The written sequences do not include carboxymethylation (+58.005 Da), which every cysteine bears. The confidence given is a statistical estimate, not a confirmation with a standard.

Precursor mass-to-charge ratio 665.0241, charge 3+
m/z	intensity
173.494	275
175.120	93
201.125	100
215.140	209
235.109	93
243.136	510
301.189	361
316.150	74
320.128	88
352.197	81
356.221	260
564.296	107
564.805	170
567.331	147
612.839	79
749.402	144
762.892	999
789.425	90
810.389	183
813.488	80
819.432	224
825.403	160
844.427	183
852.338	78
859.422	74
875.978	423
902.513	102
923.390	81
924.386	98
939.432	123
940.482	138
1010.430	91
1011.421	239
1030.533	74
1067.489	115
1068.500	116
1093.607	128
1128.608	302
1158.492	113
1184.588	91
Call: IELLPSRPYVPCPTPPR [firm]
Modified residues: only the fixed ones | Error: +0.1 ppm | Share of listed intensity explained: 45% | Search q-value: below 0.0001 | Protein match: AT-rich interactive domain-containing protein 1A (Arid1a, A2BH40) | Taxon: Mus musculus
Assignments: 175.120 -> y1; 215.140 -> a2; 243.136 -> b2; 352.197 -> y3-17; 356.221 -> b3; 567.331 -> y5; 762.892 -> y13^2; 819.432 -> y14^2; 825.403 -> y7; 875.978 -> y15^2; 1184.588 -> y10

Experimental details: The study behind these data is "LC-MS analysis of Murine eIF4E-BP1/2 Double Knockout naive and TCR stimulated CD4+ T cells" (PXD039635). The biological material was derived from Mus musculus. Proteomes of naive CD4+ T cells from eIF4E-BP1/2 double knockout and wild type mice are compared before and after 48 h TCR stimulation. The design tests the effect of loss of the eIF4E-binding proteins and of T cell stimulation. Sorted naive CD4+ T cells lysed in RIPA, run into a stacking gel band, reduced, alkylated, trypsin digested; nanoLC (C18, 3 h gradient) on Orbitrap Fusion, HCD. The sample: material: CD4+ T cells. Proteins were cut into peptides with trypsin. Instrument: Orbitrap Fusion.